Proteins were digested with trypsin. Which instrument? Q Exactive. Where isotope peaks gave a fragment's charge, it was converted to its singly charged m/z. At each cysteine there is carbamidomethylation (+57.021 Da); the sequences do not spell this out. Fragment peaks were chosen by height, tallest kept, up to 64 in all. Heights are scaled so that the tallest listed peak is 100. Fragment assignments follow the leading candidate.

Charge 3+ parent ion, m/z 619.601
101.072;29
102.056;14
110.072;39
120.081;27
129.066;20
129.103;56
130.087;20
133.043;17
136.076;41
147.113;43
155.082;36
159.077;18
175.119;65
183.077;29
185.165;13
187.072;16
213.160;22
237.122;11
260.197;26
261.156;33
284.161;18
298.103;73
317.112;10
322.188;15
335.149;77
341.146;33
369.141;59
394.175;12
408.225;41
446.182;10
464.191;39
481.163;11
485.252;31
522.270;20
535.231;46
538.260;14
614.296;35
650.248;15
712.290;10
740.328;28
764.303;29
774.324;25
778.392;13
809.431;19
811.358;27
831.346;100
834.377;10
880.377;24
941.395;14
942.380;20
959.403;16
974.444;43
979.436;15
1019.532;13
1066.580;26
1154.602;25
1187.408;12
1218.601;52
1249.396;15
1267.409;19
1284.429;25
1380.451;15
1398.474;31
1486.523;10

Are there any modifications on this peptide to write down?
Modifications to report: none.

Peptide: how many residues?
Peptide length = 16 residues.

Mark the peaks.
175.119: y1
322.188: y2
485.252: y3
614.296: y4
774.324: y5
831.346: y6
959.403: y7
538.260: b5
740.328: b7
811.358: b8
941.395: y7-H2O
942.380: y7-NH3
880.377: b9-H2O
101.072: immonium Q
102.056: immonium E
110.072: immonium H
120.081: immonium F
133.043: immonium C(cam)
136.076: immonium Y

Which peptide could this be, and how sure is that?
1) VTEHASDASQGCEYFR - 99%

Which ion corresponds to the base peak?
mz=831.346; ion=y6; description=the last 6 residues (GCEYFR), charge 1+

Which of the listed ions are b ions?
b5, b7 and b8.